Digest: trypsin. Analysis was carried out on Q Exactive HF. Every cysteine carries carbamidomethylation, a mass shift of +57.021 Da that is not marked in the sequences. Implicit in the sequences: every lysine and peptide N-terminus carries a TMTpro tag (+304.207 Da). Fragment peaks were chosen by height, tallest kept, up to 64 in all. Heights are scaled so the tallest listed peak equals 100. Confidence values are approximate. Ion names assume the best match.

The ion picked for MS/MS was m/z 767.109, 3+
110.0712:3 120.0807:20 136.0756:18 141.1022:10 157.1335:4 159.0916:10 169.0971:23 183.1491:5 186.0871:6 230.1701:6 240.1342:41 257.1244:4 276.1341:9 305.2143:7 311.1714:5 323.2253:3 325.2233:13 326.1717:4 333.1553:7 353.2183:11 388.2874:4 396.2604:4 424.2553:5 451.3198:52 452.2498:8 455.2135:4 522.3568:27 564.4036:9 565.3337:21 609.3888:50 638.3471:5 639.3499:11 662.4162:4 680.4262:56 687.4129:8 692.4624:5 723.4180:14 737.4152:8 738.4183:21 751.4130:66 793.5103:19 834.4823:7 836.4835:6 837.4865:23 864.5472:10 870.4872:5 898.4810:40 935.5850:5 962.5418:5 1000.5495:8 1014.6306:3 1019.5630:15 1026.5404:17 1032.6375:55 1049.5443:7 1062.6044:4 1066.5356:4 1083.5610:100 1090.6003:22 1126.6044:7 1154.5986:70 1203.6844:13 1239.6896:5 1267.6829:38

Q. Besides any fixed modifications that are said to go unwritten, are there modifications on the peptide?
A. Yes, it is modified: oxidation on M1.

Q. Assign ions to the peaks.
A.
* 120.0807 = immonium F
* 141.1022 = int(PA-CO)
* 159.0916 = immonium W
* 169.0971 = int(PA)
* 186.0871 = int(QG)
* 240.1342 = int(PAA)
* 257.1244 = int(QGA)
* 276.1341 = int(FQ)
* 305.2143 = tag ion
* 333.1553 = int(FQG)
* 353.2183 = int(AIPA)
* 424.2553 = a1
* 451.3198 = y1
* 452.2498 = b1
* 522.3568 = y2
* 565.3337 = b2
* 609.3888 = y3
* 662.4162 = y4-H2O
* 680.4262 = y4
* 687.4129 = b3-CH4SO
* 723.4180 = a3
* 751.4130 = b3
* 793.5103 = y5
* 834.4823 = b4-CH4SO
* 864.5472 = y6
* 870.4872 = a4
* 898.4810 = b4
* 935.5850 = y7
* 962.5418 = b5-CH4SO
* 1014.6306 = y8-H2O
* 1019.5630 = b6-CH4SO
* 1026.5404 = b5
* 1032.6375 = y8
* 1066.5356 = b6-NH3
* 1083.5610 = b6
* 1090.6003 = b7-CH4SO
* 1126.6044 = a7
* 1154.5986 = b7
* 1203.6844 = b8-CH4SO
* 1239.6896 = a8
* 1267.6829 = b8

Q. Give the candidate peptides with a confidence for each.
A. M[Oxidation]LWFQGAIPAAIASAK
Chance of being right: 0.99

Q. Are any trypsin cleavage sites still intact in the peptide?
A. No.

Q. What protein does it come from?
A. UBX domain-containing protein 4 (Ubxn4, Q5HZY0), residues 1 to 16.

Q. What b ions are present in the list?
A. b1, b2, b3, b4, b5, b6, b7 and b8.

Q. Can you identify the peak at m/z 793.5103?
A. mz=793.5103; ion=y5; description=the last 5 residues (IASAK), charge 1+